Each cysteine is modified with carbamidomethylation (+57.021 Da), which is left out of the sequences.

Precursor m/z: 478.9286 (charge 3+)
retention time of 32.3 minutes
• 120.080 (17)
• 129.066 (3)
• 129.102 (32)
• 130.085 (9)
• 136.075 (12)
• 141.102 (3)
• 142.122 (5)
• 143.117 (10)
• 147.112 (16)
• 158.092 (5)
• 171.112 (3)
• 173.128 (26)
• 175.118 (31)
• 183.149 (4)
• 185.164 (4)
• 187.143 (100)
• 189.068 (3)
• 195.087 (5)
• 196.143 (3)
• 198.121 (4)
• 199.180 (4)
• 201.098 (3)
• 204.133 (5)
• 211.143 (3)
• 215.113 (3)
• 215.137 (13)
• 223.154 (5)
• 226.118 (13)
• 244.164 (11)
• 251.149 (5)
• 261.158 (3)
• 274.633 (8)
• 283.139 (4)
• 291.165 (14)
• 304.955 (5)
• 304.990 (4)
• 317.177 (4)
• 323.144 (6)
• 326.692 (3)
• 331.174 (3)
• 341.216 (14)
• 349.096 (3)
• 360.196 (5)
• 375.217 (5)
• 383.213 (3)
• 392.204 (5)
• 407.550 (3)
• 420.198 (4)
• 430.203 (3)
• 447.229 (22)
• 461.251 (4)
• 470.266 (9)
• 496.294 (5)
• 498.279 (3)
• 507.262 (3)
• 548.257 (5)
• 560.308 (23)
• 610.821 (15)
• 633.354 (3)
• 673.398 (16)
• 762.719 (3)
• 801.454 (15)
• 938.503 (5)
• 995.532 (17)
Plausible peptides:
#1 TLPQGHQLLSQGR (0.99)
Modifications: none
Chemical formula: C61H103N21O19
Matched intensity: 55%
Cleavages seen: 9 of 12
Source protein: Guanine nucleotide-binding protein subunit beta-like protein 1 (Gnb1l, Q9EQ15)
Position in protein: 75-87
Species: Mus musculus
Observed mass: 1433.764 Da
Residues the ladder does not order: T1-L2, P3-Q4, Q11-G12
Peak labels:
mz,ion
158.092,y1-NH3
175.118,y1
183.149,internal-LP-CO
187.143,a2
195.087,internal-GH
198.121,internal-PQ-CO
211.143,internal-LP
215.113,y2-NH3
215.137,b2
226.118,internal-PQ
283.139,internal-PQG
323.144,internal-QGH
360.196,y3
407.550,y11^3
420.198,internal-PQGH
430.203,y4-NH3
447.229,y4
461.251,y8-NH3^2
498.279,y9^2
548.257,internal-PQGHQ
560.308,y5
610.821,y11^2
673.398,y6
801.454,y7
938.503,y8
995.532,y9

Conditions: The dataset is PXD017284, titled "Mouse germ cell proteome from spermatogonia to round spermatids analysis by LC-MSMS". In terms of species, the sample is from Mus musculus. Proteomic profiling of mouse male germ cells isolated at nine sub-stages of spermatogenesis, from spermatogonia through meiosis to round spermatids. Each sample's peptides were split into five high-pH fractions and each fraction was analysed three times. The sample: material: male germ cells; fraction: fraction 5. Digestion protease: trypsin. MS/MS on Q Exactive HF, fragmentation by HCD.